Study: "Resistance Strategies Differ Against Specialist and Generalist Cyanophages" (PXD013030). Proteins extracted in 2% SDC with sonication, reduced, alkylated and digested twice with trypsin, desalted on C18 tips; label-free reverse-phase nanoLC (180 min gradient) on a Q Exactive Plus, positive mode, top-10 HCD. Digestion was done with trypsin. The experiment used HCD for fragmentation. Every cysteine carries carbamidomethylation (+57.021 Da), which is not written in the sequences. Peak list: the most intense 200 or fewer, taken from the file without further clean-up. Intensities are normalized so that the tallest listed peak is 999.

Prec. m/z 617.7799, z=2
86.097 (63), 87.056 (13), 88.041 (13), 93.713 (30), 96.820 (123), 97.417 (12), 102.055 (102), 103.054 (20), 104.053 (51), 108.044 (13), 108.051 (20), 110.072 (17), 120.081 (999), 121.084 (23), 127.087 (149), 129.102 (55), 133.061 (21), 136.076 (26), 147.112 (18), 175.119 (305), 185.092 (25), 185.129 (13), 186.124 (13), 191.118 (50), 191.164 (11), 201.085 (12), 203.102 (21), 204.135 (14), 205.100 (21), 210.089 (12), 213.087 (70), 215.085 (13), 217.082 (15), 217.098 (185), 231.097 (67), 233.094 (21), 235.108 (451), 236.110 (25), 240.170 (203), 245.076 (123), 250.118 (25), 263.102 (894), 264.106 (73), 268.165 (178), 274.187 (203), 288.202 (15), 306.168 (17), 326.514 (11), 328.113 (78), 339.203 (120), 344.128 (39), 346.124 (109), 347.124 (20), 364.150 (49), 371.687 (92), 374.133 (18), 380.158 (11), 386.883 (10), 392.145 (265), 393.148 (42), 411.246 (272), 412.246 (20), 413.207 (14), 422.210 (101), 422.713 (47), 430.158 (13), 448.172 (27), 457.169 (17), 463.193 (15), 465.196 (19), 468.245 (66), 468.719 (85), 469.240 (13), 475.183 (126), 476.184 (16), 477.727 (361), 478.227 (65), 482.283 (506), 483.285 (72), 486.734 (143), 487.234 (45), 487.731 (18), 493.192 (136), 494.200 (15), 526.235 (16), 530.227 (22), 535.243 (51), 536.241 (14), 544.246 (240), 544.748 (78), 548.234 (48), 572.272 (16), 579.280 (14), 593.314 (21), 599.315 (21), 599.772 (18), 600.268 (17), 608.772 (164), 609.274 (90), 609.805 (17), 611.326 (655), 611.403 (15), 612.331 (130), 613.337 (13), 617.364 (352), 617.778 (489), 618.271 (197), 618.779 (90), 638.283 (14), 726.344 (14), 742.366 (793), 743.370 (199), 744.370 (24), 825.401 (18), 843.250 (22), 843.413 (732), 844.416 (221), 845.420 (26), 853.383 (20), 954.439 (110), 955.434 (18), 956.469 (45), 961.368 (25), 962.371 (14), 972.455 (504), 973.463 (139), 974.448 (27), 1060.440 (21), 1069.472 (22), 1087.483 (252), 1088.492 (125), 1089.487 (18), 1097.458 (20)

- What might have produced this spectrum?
  FDETMEAHVR
Estimated confidence: 0.99
Runners-up: -

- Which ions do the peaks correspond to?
  175.119 -> y1, 274.187 -> y2, 411.246 -> y3, 482.283 -> y4, 611.326 -> y5, 306.168 -> y5²⁺, 742.366 -> y6, 371.687 -> y6²⁺, 843.413 -> y7, 422.210 -> y7²⁺, 972.455 -> y8, 486.734 -> y8²⁺, 1087.483 -> y9, 544.246 -> y9²⁺, 263.102 -> b2, 392.145 -> b3, 493.192 -> b4, 961.368 -> b8, 1060.440 -> b9, 593.314 -> y5-H2O, 825.401 -> y7-H2O, 413.207 -> y7-H2O²⁺, 954.439 -> y8-H2O, 477.727 -> y8-H2O²⁺, 1069.472 -> y9-H2O, 535.243 -> y9-H2O²⁺, 374.133 -> b3-H2O, 475.183 -> b4-H2O, 235.108 -> a2, 364.150 -> a3, 465.196 -> a4, 608.772 -> p-H2O²⁺, 617.778 -> p²⁺, 201.085 -> int(EA), 203.102 -> int(ET-CO), 205.100 -> int(TM-CO), 213.087 -> int(ET-H2O), 215.085 -> int(TM-H2O), 217.082 -> int(DE-CO), 231.097 -> int(ET), 233.094 -> int(TM), 245.076 -> int(DE), 328.113 -> int(DET-H2O), 346.124 -> int(DET), 88.041 -> immonium D, 102.055 -> immonium E, 104.053 -> immonium M, 110.072 -> immonium H, 120.081 -> immonium F, 121.084 -> immonium F isotope, 236.110 -> a2 isotope, 264.106 -> b2 isotope, 347.124 -> int(DET) isotope, 393.148 -> b3 isotope, 412.246 -> y3 isotope, 422.713 -> y7²⁺ isotope, 476.184 -> b4-H2O isotope, 478.227 -> y8-H2O²⁺ isotope, 483.285 -> y4 isotope, 487.234 -> y8²⁺ isotope, 487.731 -> y8²⁺ 2nd isotope, 494.200 -> b4 isotope, 544.748 -> y9²⁺ isotope, 609.274 -> p-H2O²⁺ isotope, 612.331 -> y5 isotope, 613.337 -> y5 2nd isotope, 743.370 -> y6 isotope, 744.370 -> y6 2nd isotope, 844.416 -> y7 isotope, 845.420 -> y7 2nd isotope, 955.434 -> y8-H2O isotope, 962.371 -> b8 isotope, 973.463 -> y8 isotope, 1088.492 -> y9 isotope, 1089.487 -> y9 2nd isotope